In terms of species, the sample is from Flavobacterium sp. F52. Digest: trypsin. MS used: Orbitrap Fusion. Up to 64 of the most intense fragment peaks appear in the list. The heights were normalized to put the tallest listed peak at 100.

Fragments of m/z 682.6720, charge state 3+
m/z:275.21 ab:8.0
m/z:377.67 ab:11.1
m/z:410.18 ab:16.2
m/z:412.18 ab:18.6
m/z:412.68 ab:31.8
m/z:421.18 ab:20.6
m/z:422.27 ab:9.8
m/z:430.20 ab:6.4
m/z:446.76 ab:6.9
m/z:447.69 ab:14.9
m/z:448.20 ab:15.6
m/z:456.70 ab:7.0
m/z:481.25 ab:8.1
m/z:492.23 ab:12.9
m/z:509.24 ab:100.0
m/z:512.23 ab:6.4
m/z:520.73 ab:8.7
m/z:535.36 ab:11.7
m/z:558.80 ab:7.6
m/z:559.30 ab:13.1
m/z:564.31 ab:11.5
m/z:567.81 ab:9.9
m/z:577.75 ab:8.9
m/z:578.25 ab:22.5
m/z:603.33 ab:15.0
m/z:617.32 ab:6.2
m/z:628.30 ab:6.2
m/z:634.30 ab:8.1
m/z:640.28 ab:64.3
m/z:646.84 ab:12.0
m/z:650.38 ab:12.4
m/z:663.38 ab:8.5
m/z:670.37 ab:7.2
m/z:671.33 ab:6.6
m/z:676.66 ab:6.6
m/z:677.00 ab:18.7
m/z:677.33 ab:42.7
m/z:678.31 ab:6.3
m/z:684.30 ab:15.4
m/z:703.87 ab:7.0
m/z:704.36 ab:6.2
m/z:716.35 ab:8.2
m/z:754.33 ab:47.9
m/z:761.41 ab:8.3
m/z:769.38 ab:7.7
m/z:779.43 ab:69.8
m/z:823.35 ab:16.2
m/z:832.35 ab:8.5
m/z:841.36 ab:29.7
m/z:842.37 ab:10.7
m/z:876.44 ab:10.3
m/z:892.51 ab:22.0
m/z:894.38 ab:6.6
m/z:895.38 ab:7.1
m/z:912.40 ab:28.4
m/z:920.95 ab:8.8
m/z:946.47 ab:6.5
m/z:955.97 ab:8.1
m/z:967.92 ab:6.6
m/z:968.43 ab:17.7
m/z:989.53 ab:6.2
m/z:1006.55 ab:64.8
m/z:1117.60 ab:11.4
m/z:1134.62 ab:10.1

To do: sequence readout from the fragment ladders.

The precursor at m/z 682.6720, charge 3+, has a neutral mass of 2044.994 Da.

y-ion ladder, read starting at the C-terminus, from H2O plus a proton (19.018):
y2 275.21: +256.19 = tentatively K + K
y3 422.27: +147.06 = F
y4 535.36: +113.09 = L/I
y5 650.38: +115.02 = D
y6 779.43: +129.05 = E
y7 892.51: +113.08 = L/I
y8 1006.55: +114.04 = N
y9 1134.62: +128.07 = Q
Last y ion to MH+: 911.38 = a gap that this step does not resolve

b-ion series, N-terminus onward, starting at 1.007 (a proton):
b ion 410.18: +409.17 = a gap that this step does not resolve
b ion 509.24: +99.06 = V
b ion 640.28: +131.04 = M
b ion 754.33: +114.05 = N
b ion 841.36: +87.03 = S
b ion 912.40: +71.04 = A

The steps fix [409.17 Da]VMNSAQNLEDLF[256.19 Da], where a mass stands for residues that they leave open. L is written for L/I.

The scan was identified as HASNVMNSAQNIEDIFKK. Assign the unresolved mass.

409.17 = HASN (calculated 409.171)
256.19 = KK (calculated 256.190)
Its calculated mass is 2045.000 Da, and the precursor gives 2044.994.

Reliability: secure
Fragment matches: 275.21 y2+; 377.67 b7++; 410.18 b4+; 412.18 b8-H2O++; 421.18 b8++; 422.27 y3+; 446.76 y7++; 447.69 b9-H2O++; 456.70 b9++; 481.25 a5+; 509.24 b5+; 512.23 b10-NH3++; 520.73 b10++; 535.36 y4+; 558.80 y9-H2O++; 559.30 y9-NH3++; 567.81 y9++; 577.75 b11++; 603.33 y10++; 634.30 b12++; 640.28 b6+; 646.84 y11++; 650.38 y5+; 676.66 parent-H2O+++; 677.00 parent-NH3+++; 677.33 parent-NH3+++ isotope; 703.87 y12++; 754.33 b7+; 761.41 y6-H2O+; 769.38 y13++; 779.43 y6+; 823.35 b8-H2O+; 841.36 b8+; 892.51 y7+; 894.38 b9-H2O+; 895.38 b9-NH3+; 912.40 b9+; 946.47 y17-NH3++; 989.53 y8-NH3+; 1006.55 y8+; 1117.60 y9-NH3+; 1134.62 y9+